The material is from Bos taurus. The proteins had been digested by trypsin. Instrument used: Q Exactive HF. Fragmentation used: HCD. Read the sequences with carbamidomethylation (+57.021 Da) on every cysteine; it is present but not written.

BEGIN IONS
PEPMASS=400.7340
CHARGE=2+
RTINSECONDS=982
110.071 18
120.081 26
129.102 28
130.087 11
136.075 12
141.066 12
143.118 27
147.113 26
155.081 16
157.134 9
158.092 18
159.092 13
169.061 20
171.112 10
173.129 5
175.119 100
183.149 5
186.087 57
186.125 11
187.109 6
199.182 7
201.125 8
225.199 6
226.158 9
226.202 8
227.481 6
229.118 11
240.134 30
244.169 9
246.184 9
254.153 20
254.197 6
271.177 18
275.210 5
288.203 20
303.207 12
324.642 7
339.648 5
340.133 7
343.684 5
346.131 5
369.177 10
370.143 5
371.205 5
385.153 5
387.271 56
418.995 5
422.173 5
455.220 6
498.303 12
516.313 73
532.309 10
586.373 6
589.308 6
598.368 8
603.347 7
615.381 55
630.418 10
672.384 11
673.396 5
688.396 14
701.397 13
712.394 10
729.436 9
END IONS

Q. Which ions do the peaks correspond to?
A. y1 175.119; y2 288.203; y3 387.271; y4 516.313; y5 615.381; b2 186.087; y2-NH3 271.177; y4-H2O 498.303; y6-NH3 712.394; b2-NH3 169.061; a2 158.092; int(VE-CO) 201.125; int(VE) 229.118

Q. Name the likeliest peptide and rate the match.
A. ANVEVLR - high, 99%

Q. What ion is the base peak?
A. The ion y1 gives the peak at m/z 175.119; it corresponds to the last residue (R), charge 1+.

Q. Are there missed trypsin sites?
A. No site was missed.

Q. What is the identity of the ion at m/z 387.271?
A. m/z 387.271 is due to y3, that is, the last 3 residues (VLR), charge 1+.

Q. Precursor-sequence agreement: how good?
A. Error -2.2 ppm vs. calculated m/z 400.7349.